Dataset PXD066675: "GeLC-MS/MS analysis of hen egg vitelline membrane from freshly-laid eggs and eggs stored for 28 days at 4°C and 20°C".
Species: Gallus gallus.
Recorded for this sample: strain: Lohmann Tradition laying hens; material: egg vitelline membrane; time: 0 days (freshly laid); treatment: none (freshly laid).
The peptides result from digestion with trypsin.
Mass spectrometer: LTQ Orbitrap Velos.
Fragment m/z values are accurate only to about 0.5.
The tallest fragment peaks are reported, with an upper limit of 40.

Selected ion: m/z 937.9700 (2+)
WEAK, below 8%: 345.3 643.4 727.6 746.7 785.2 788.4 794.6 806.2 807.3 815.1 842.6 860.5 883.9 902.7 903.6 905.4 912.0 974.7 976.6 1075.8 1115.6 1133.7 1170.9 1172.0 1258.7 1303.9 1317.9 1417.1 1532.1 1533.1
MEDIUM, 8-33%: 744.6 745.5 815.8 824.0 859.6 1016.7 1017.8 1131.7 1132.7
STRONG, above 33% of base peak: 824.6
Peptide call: VEPSQFGRDDTALNGIR
Probability correct: 99%
Not ruled out: none found
Modified residues: none
Molecular formula: C79H127N25O28
Calculated monoisotopic mass: 1873.9282 Da
Share of listed intensity explained: 43%
Bonds covered: 8 of 16
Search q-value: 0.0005
Source protein: Vitelline membrane outer layer protein 1 (VMO1, P41366)
Location: 58-74
Observed mass: 1873.925 Da
Assigned peaks: y3 (345.3) | y7 (744.6) | b7 (745.5) | b15++ (794.6) | y15-H2O++ (815.1) | y15++ (824.0) | y8-NH3 (842.6) | y8 (859.6) | y8 isotope (860.5) | y9 (974.7) | b9 (1016.7) | b10 (1131.7) | b10 isotope (1132.7) | b12 (1303.9) | y12-NH3 (1317.9)